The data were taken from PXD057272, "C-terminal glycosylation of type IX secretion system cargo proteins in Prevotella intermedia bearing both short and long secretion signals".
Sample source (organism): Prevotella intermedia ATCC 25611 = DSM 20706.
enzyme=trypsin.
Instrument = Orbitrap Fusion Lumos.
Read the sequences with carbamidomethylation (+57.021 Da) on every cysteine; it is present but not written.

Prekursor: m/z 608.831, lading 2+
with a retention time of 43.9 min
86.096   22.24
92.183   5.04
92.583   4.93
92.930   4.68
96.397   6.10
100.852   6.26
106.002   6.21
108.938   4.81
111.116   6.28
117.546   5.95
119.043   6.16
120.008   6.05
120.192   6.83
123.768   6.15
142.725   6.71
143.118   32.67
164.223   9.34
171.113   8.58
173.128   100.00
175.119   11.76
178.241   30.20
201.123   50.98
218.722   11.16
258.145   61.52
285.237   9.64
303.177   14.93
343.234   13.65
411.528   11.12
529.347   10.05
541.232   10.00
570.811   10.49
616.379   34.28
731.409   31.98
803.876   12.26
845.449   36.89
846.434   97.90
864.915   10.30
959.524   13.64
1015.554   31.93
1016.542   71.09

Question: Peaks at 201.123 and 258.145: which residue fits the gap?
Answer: A gap of 57.022 fits glycine (G), residue mass 57.021.

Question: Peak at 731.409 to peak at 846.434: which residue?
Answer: The two peaks differ by 115.025; this matches aspartate (D), residue mass 115.027.

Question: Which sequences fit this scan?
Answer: SLGIDN(+0.98)SLLGAR
Match confidence: near certain, 99%

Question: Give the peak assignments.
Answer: 86.10 [immonium L/I], 143.12 [int. LG-CO], 171.11 [int. LG], 173.13 [a2], 175.12 [y1], 201.12 [b2], 258.15 [b3], 303.18 [y3], 529.35 [y5], 616.38 [y6], 731.41 [y7], 846.43 [y8], 959.52 [y9], 1016.54 [y10]

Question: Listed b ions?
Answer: b2 and b3.

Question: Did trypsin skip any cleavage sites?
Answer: There are none.

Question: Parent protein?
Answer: TonB-dependent receptor (CTM58_08615, A0A2M8TW07), residues 135 to 146 (shared; other genes: 12).

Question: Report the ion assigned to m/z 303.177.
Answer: The peak at m/z 303.177 belongs to y3, i.e. the last 3 residues (GAR), charge 1+.